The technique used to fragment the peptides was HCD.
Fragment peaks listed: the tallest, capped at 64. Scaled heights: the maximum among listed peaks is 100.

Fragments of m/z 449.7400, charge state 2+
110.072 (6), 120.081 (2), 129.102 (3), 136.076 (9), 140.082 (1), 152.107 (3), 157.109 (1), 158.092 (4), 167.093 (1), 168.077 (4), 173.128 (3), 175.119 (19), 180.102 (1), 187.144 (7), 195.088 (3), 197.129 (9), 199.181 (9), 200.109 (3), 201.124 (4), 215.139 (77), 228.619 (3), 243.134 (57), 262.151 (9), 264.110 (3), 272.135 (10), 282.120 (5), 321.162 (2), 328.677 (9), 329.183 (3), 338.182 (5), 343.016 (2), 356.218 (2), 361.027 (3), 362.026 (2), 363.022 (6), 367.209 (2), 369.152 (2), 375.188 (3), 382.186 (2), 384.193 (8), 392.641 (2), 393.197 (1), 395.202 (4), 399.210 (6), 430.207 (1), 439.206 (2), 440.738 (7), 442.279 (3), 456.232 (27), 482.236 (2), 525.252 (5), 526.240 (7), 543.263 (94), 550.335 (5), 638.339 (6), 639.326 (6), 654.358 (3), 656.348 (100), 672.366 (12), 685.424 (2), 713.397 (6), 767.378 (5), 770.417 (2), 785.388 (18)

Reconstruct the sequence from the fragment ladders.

Precursor (2+) at m/z 449.7400: neutral mass 897.465 Da.

y series, C-terminal end first, starting from the mass of water plus a proton (19.018):
y1 175.119: +156.101 = R
y2 262.151: +87.032 = S
y3 399.210: +137.059 = H
y4 456.232: +57.022 = G
y5 543.263: +87.031 = S
y6 656.348: +113.085 = L/I
y7 785.388: +129.040 = E
Going from the last y ion to the whole peptide (MH+): 113.08 = L/I

b series (read from the N-terminus; start 1.007, a proton):
b2 243.134: +242.127 = a gap (could be E + L/I, or K + N, in either order)
b3 356.218: +113.084 = L/I

The matching peptide is LEISGHSR; 897.467 Da is its calculated mass. The steps do not tell L from I, so the letters chosen there are not shown by the ladders.

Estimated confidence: almost certain
Ions assigned:
imm(H): 110.072
y1-H2O: 157.109
y1-NH3: 158.092
int. GH-CO: 167.093
int. IS-CO: 173.128
y1: 175.119
int. GH: 195.088
int. IS: 201.124
a2: 215.139
y4²⁺: 228.619
b2: 243.134
y2: 262.151
int. SGH-H2O: 264.110
y5²⁺: 272.135
int. SGH: 282.120
y6²⁺: 328.677
b3: 356.218
int. SGHS: 369.152
y3-NH3: 382.186
y7-H2O²⁺: 384.193
y7²⁺: 393.197
int. ISGH: 395.202
y3: 399.210
y4-NH3: 439.206
precursor-H2O²⁺: 440.738
y4: 456.232
y5-H2O: 525.252
y5-NH3: 526.240
y5: 543.263
y6-H2O: 638.339
y6-NH3: 639.326
y6: 656.348
y7-H2O: 767.378
y7: 785.388